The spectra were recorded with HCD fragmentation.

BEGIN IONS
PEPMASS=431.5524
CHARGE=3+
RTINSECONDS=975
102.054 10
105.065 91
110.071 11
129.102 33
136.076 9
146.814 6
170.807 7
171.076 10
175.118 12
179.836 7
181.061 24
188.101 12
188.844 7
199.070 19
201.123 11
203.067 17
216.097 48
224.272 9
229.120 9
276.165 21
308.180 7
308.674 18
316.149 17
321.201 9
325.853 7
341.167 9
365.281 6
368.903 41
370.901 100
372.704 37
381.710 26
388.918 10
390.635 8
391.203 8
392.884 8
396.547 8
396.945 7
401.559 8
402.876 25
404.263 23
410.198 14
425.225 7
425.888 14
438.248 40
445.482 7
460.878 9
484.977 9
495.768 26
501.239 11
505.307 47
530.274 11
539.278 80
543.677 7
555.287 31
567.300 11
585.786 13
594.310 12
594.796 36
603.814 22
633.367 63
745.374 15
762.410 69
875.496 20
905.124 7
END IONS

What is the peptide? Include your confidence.
SQSDLEQTKTR
Est. probability: 0.99
Alternatives: nothing close

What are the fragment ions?
102.054 imm(E); 175.118 y1; 188.101 a2; 199.070 b2-NH3; 201.123 internal-DL-CO; 203.067 internal-SD; 216.097 b2; 229.120 internal-DL; 276.165 y2; 308.180 y5-H2O++; 308.674 y5-NH3++; 316.149 internal-SDL; 372.704 y6-H2O++; 381.710 y6++; 404.263 y3; 438.248 y7++; 495.768 y8++; 505.307 y4; 530.274 y9-H2O++; 539.278 y9++; 594.310 y10-H2O++; 594.796 y10-NH3++; 633.367 y5; 745.374 y6-NH3; 762.410 y6; 875.496 y7

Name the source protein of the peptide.
Structural maintenance of chromosomes protein 1A (SMC1A, Q14683), residues 715 to 725.

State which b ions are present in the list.
b2.

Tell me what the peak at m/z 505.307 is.
The ion y4 gives the peak at m/z 505.307; it corresponds to the last 4 residues (TKTR), charge 1+.

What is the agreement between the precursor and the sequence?
The expected m/z is 431.5529, making the error -1.1 ppm.